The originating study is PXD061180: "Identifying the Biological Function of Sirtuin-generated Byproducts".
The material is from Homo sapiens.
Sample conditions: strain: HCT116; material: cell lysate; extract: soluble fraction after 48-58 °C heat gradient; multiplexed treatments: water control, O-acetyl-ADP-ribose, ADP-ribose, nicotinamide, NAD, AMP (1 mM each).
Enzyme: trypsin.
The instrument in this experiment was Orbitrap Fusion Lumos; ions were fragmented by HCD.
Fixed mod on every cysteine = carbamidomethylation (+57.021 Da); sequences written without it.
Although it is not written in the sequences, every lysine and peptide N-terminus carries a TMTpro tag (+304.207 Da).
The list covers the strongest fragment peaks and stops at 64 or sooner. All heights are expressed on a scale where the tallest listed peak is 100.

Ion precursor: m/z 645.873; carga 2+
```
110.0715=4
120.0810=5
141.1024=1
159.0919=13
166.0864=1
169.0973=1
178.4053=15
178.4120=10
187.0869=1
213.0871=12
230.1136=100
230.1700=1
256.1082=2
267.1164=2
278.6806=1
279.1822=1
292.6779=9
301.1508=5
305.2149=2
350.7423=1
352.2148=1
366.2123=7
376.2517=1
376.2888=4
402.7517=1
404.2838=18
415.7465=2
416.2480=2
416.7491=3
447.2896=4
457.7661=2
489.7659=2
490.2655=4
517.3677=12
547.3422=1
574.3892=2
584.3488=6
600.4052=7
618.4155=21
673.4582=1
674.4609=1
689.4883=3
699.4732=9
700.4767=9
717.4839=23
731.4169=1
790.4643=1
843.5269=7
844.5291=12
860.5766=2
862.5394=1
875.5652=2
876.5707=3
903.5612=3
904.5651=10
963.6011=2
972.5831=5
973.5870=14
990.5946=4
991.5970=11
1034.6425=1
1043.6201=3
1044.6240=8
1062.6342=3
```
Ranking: {"LVTVWSAPN": "confident"}
Calculated monoisotopic mass: 1289.7304 Da
Share of listed intensity explained: 53%
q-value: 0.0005
Protein match: Serine/threonine-protein phosphatase 6 catalytic subunit (PPP6C, O00743)
Residues: 252-260
Organism: Homo sapiens
Labelled peaks:
```
110.0715=4 = unknown
120.0810=5 = unknown
141.1024=1 = internal-AP-CO
159.0919=13 = imm(W)
166.0864=1 = unknown
169.0973=1 = internal-AP
178.4053=15 = unknown
178.4120=10 = unknown
187.0869=1 = unknown
213.0871=12 = y2-NH3
230.1136=100 = y2
230.1700=1 = unknown
256.1082=2 = unknown
267.1164=2 = unknown
278.6806=1 = unknown
279.1822=1 = unknown
292.6779=9 = unknown
301.1508=5 = y3
305.2149=2 = tag ion
350.7423=1 = unknown
352.2148=1 = unknown
366.2123=7 = unknown
376.2517=1 = unknown
376.2888=4 = unknown
402.7517=1 = unknown
404.2838=18 = unknown
415.7465=2 = unknown
416.2480=2 = unknown
416.7491=3 = unknown
447.2896=4 = unknown
457.7661=2 = unknown
489.7659=2 = unknown
490.2655=4 = unknown
517.3677=12 = b2
547.3422=1 = unknown
574.3892=2 = unknown
584.3488=6 = unknown
600.4052=7 = b3-H2O
618.4155=21 = b3
673.4582=1 = unknown
674.4609=1 = unknown
689.4883=3 = a4
699.4732=9 = b4-H2O
700.4767=9 = unknown
717.4839=23 = b4
731.4169=1 = unknown
790.4643=1 = unknown
843.5269=7 = unknown
844.5291=12 = unknown
860.5766=2 = unknown
862.5394=1 = unknown
875.5652=2 = a5
876.5707=3 = unknown
903.5612=3 = b5
904.5651=10 = unknown
963.6011=2 = unknown
972.5831=5 = b6-H2O
973.5870=14 = unknown
990.5946=4 = b6
991.5970=11 = unknown
1034.6425=1 = unknown
1043.6201=3 = b7-H2O
1044.6240=8 = unknown
1062.6342=3 = unknown
```